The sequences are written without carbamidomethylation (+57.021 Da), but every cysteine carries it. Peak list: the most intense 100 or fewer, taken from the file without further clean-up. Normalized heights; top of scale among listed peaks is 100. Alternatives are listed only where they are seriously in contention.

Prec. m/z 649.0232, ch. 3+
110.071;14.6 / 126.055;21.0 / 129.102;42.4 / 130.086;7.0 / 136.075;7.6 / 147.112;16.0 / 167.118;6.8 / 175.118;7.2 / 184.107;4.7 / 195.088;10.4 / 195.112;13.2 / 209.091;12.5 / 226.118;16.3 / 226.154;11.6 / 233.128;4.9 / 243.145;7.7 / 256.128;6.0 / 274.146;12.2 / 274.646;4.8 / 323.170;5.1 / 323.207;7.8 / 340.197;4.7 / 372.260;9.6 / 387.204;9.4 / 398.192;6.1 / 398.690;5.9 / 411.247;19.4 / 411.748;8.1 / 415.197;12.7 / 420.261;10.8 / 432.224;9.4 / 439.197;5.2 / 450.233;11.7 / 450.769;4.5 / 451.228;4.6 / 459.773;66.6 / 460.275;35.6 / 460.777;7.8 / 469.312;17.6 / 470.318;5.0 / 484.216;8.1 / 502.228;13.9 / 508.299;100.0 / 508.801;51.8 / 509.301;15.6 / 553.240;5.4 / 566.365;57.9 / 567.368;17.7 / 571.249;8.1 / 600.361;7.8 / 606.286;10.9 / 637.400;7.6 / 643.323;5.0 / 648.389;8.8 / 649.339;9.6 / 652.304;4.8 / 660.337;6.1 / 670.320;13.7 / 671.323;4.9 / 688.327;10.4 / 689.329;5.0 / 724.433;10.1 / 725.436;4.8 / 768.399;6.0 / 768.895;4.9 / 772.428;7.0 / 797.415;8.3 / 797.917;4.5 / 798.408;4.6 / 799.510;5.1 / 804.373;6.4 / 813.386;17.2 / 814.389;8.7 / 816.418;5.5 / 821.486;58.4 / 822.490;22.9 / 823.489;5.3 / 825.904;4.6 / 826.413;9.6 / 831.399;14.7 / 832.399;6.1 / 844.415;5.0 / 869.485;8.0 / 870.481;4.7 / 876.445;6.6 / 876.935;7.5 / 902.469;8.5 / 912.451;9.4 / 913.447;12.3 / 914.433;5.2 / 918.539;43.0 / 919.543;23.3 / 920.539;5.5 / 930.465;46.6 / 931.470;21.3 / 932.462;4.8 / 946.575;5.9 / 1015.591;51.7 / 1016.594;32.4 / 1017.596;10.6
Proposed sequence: NKPGPYSSVPPPSAPPPKK
Probability: 99%
Competing matches: none
Modifications: none
Molecular formula: C90H141N23O25
Precursor mass error: +0.4 ppm
Backbone bonds with an ion: 12 of 18
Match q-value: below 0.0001
From protein: Nucleolar and coiled-body phosphoprotein 1 (NOLC1, Q14978)
Protein's organism: Homo sapiens
Neutral mass: 1944.048 Da
Assignments:
129.102: y1-18
130.086: y1-17
136.075: immonium Y
147.112: y1
167.118: int. PP-28
195.112: int. PP
226.118: b2-17
226.154: int. KP
243.145: b2
256.128: int. PSA
323.170: b3-17
323.207: int. PPK
340.197: b3
372.260: y3
411.247: y8^2+
411.748: y8^2+ iso1
415.197: int. PGPY
420.261: int. PPPK
450.233: int. PPPSA
450.769: y9-18^2+
459.773: y9^2+
460.275: y9^2+ iso1
460.777: y9^2+ iso2
469.312: y4
470.318: y4 iso1
502.228: int. PGPYS
508.299: y10^2+
508.801: y10^2+ iso1
509.301: y10^2+ iso2
566.365: y5
567.368: y5 iso1
637.400: y6
724.433: y7
725.436: y7 iso1
813.386: b8-18
814.389: b8-18 iso1
821.486: y8
822.490: y8 iso1
823.489: y8 iso2
831.399: b8
832.399: b8 iso1
902.469: a9
912.451: b9-18
913.447: b9-17
918.539: y9
919.543: y9 iso1
920.539: y9 iso2
930.465: b9
931.470: b9 iso1
1015.591: y10
1016.594: y10 iso1
1017.596: y10 iso2

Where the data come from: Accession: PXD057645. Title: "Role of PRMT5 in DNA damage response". Species of origin: Homo sapiens. Cleavage enzyme: trypsin. Setup: Orbitrap Exploris 240, HCD.